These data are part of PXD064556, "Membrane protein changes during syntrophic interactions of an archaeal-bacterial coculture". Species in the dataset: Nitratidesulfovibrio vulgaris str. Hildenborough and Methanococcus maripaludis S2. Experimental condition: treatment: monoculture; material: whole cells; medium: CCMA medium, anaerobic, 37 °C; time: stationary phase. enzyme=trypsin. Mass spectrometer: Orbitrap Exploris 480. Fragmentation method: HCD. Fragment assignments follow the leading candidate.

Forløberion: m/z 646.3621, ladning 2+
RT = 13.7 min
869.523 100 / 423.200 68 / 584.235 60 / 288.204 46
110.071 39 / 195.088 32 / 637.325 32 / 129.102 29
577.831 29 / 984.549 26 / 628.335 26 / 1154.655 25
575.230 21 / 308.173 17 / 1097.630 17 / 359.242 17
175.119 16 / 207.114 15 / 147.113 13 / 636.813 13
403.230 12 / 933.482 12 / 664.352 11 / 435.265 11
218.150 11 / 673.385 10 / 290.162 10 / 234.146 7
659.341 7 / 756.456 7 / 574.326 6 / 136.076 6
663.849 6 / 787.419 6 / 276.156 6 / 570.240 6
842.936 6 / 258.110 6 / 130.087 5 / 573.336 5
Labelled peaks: y8 at 869.523; b4 at 423.200; y2 at 288.204; immonium H at 110.071; b2 at 195.088; y11++ at 577.831; y9 at 984.549; y11 at 1154.655; b3 at 308.173; y10 at 1097.630; y3 at 359.242; y1 at 175.119; b9 at 933.482; y8++ at 435.265; b3-H2O at 290.162; y5 at 573.336
Best candidate: HGIDPAKVDAIR
Match confidence: high
PTMs: none; Formula: C56H94N18O17; Explained intensity: 59%; Backbone bonds with an ion: 8 of 11; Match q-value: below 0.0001; Source protein: 5,10-methylenetetrahydromethanopterin reductase (mer, Q6M159); Position in protein: 237-248; Protein's organism: Methanococcus maripaludis; Observed mass: 1290.710 Da; Order not fixed by the main ion series: P5-K7, V8-D9